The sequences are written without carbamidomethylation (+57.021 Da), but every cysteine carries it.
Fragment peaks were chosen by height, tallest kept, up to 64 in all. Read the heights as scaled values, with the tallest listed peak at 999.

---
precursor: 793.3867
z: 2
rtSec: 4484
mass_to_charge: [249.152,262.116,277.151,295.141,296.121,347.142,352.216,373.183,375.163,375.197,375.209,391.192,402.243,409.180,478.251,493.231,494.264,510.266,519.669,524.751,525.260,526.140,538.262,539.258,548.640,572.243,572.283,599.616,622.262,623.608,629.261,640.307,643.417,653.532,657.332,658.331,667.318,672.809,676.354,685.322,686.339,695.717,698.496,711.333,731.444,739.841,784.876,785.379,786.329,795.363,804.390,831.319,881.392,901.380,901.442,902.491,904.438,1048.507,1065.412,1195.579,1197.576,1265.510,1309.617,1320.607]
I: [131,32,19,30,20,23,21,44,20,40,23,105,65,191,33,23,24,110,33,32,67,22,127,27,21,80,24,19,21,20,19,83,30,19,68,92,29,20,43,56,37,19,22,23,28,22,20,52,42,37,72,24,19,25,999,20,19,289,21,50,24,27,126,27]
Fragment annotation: 402.243 = y3 +LNR; 804.390 = y6 +ESW; 901.442 = y7 +P; 1048.507 = y8 +F; 524.751 = y8^2; 1195.579 = y9 +F; 1309.617 = y10 +N; 277.151 = b2 +YI; 391.192 = b3 +N; 538.262 = b4 +F; 685.322 = b5 +F; 657.332 = y5-H2O; 658.331 = y5-NH3; 373.183 = b3-H2O; 667.318 = b5-H2O; 510.266 = a4; 784.876 = parent-NH3^2; 262.116 = internal NF; 295.141 = internal FF; 375.197 = internal INF; 409.180 = internal NFF
Match: YINFFPESWLNR, 0.99
Formula: C77H104N18O19
Calculated monoisotopic mass: 1584.7725 Da
Matched intensity: 66%
Bonds covered: 6 of 11
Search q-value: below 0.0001
Measured neutral mass: 1584.759 Da
Stretches of unproven order: Y1-I2, E7-W9, L10-R12

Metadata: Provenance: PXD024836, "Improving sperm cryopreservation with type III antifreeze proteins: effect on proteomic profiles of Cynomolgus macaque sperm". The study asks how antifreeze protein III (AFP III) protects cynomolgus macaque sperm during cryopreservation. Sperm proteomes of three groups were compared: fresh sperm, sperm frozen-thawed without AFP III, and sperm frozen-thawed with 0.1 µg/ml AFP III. Recorded for this sample: organism: Macaca fascicularis; material: sperm. The sample was digested using trypsin. Recorded on timsTOF Pro.